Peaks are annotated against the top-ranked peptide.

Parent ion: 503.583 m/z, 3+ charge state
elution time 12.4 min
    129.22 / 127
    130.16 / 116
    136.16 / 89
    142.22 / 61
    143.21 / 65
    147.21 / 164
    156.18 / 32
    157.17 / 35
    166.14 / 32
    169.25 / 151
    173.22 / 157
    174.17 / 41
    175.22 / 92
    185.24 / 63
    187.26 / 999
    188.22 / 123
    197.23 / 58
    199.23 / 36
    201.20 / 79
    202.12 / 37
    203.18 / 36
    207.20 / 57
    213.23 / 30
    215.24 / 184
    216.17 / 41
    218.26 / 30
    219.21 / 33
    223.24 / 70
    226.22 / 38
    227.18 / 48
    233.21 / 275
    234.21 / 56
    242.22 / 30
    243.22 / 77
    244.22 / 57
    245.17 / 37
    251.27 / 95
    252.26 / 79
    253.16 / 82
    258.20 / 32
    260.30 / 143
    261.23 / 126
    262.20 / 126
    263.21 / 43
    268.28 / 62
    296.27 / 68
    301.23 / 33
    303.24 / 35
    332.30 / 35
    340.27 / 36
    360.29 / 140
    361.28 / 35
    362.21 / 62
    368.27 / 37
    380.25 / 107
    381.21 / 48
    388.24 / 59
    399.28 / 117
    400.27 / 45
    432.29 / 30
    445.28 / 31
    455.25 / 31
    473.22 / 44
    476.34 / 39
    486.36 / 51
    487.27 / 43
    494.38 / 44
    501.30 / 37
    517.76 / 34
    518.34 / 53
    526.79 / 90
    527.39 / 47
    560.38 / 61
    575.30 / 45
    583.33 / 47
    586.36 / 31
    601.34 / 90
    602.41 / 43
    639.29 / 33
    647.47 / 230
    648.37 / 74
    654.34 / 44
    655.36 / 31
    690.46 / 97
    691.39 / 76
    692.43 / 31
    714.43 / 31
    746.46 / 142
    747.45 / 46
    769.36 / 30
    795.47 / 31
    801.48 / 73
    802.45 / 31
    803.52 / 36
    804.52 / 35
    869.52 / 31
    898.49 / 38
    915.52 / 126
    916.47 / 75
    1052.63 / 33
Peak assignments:
y1 +K: 147.21
y2 +D: 262.20
y3 +H: 399.28
y5 +SD: 601.34
y6 +L: 714.43
y7 +S: 801.48
y8 +N: 915.52
y9 +H: 1052.63
y9²⁺: 526.79
b2 +TI: 215.24
b7: 795.47
y1-H2O: 129.22
b2-H2O: 197.23
b6-H2O: 690.46
a2: 187.26
y5+i: 602.41
y7+i: 802.45
y8+i: 916.47
Candidate: TIELHNSLSDHDK (confidence 99%)
PTMs: none | Elemental formula: C63H101N19O24 | Calculated monoisotopic mass: 1507.7267 Da | Intensity explained: 33% | Cleavages seen: 9 of 12 | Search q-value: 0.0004 | Stretches of unproven order: T1-I2, E3-L4, S9-D10

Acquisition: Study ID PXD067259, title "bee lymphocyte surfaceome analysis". The sample was sourced from Apis mellifera. Sample conditions: material: hemocytes; extract: cell-surface tryptic shaving peptides. Cleavage enzyme: trypsin. MS2 spectra: HCD, acquired on Orbitrap Exploris 240. Fragments were measured at unit resolution, so match them within 0.5 m/z.